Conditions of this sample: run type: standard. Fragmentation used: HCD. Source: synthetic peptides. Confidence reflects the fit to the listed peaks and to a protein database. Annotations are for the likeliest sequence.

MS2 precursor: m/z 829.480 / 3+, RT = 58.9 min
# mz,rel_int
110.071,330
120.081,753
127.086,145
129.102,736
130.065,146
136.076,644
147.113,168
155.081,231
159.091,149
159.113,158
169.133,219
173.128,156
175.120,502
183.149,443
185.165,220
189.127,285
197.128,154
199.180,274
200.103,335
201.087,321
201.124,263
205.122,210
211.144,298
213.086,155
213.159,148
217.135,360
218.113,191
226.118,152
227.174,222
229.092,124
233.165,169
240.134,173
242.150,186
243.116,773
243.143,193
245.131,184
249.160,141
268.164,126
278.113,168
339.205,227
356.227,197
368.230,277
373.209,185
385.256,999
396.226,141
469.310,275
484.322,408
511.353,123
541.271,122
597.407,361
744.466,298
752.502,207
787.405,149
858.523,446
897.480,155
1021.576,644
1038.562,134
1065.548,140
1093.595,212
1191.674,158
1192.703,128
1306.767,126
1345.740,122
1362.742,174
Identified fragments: y1 +R (175.12), y3 +PL (385.26), y4 +V (484.32), y5 +I (597.41), y6 +F (744.47), y7 +N (858.52), y8 +Y (1021.58), y10 +GL (1191.67), y12 +GN (1362.74), b2 +NK (243.14), b3 +L (356.23), b4 +I (469.31), b7 +IVA (752.50), y3-NH3 (368.23), y12-NH3 (1345.74), b2-NH3 (226.12), b3-NH3 (339.21), VP-CO internal (169.13), PL-CO internal (183.15), IV-CO internal (185.17), VP internal (197.13), LI-CO internal (199.18), AE internal (201.09), PL internal (211.14), IV internal (213.16), LI internal (227.17), GNG internal (229.09), VAA internal (242.15), YN internal (278.11), Imm-F (120.08), Imm-Y (136.08)
Rank 1: NKLIIVAAETAGNGLYNFIVPLR, probability 0.99
Calculated mass: 2485.4057 Da